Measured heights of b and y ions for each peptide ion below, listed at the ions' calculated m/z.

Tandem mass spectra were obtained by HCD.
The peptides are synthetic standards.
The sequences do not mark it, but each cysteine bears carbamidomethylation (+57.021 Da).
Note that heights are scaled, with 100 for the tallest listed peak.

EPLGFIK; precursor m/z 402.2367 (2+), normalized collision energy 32
147.113 47 y(1)
260.197 44 y(2)
289.189 3 y(5)++
337.715 10 y(6)++
407.265 12 y(3)
464.287 100 y(4)
577.371 47 y(5)
674.424 1 y(6)

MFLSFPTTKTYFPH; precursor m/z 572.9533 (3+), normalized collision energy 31
156.077 35 y(1)
253.130 61 y(2)
279.116 50 b(2)
392.200 6 b(3)
400.198 8 y(3)
447.229 2 y(7)++
479.232 2 b(4)
497.753 4 y(8)++
546.280 100 y(9)++
563.261 4 y(4)
619.814 29 y(10)++
663.330 27 y(11)++
664.309 13 y(5)
719.872 37 y(12)++
792.404 5 y(6)
793.406 15 y(13)++
893.452 7 y(7)
994.499 7 y(8)
1091.552 28 y(9)
1238.620 2 y(10)
1325.652 3 y(11)

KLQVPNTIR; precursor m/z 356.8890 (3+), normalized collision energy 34
175.119 100 y(1)
185.626 4 b(3)++
195.129 1 y(3)++
242.186 15 b(2)
288.203 35 y(2)
300.677 22 y(5)++
350.211 2 y(6)++
370.245 53 b(3)
389.251 44 y(3)
469.313 51 b(4)
503.294 51 y(4)
600.346 39 y(5)
680.409 1 b(6)

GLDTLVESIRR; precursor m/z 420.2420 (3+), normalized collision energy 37
171.113 44 b(2)
175.119 100 y(1)
266.172 33 y(4)++
286.140 7 b(3)
330.693 13 y(5)++
331.220 2 y(2)
380.227 39 y(6)++
387.187 2 b(4)
436.769 29 y(7)++
444.304 3 y(3)
487.293 68 y(8)++
531.336 17 y(4)
544.807 62 y(9)++
601.349 7 y(10)++
660.379 24 y(5)
759.447 20 y(6)
872.531 6 y(7)